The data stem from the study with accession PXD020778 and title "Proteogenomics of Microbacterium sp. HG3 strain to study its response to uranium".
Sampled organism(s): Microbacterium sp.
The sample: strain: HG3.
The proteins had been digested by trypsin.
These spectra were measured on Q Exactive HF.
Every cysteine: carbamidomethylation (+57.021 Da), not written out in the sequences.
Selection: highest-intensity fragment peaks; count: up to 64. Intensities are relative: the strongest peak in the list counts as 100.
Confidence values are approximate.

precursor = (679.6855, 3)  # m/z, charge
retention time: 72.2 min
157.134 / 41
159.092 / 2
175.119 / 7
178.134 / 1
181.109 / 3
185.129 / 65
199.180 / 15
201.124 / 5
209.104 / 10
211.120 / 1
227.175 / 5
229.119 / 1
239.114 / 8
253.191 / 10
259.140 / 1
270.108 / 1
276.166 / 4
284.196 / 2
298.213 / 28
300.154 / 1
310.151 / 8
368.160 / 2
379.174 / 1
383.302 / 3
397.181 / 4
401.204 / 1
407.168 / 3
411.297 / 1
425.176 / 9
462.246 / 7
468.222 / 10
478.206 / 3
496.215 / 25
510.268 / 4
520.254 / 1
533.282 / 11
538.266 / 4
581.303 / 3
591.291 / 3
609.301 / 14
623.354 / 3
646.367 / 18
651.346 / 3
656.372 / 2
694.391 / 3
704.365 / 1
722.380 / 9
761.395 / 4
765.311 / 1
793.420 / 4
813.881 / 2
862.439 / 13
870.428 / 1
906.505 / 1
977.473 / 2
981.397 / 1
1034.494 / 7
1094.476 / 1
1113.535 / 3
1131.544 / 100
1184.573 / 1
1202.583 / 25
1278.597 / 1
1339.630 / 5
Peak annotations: y1+ +R = 175.119 | y2+ +T = 276.166 | y3+ +W = 462.246 | y4+ +A = 533.282 | y5+ +L = 646.367 | y6+ +D = 761.395 | y7+ +T = 862.439 | y8+ +D = 977.473 | y9+ +G = 1034.494 | y10+ +P = 1131.544 | y11+ +A = 1202.583 | y12+ +H = 1339.630 | y15++ +GET = 813.881 | y16++ +L = 870.428 | b2+ +LA = 185.129 | b3+ +L = 298.213 | b4+ +L = 411.297 | b9+ = 906.505 | y2-NH3+ = 259.140 | y10-H2O+ = 1113.535 | y11-H2O+ = 1184.573 | a2+ = 157.134 | a4+ = 383.302 | int. HA-CO = 181.109 | int. LL-CO = 199.180 | int. DL-CO = 201.124 | int. HA = 209.104 | int. TH-CO = 211.120 | int. LL = 227.175 | int. DL = 229.119 | int. TH = 239.114 | int. PGD = 270.108 | int. LLG = 284.196 | int. LGE = 300.154 | int. THA = 310.151 | int. ETH = 368.160 | int. LGET = 401.204 | int. GETH = 425.176 | imm. W = 159.092
Assignment: LALLGETHAPGDTDLAWTR
Reliability: confident
Molecular formula: C90H141N25O29
Bond coverage: 15 of 18
Measured neutral mass: 2036.035 Da
Stretches of unproven order: L1-A2, G5-T7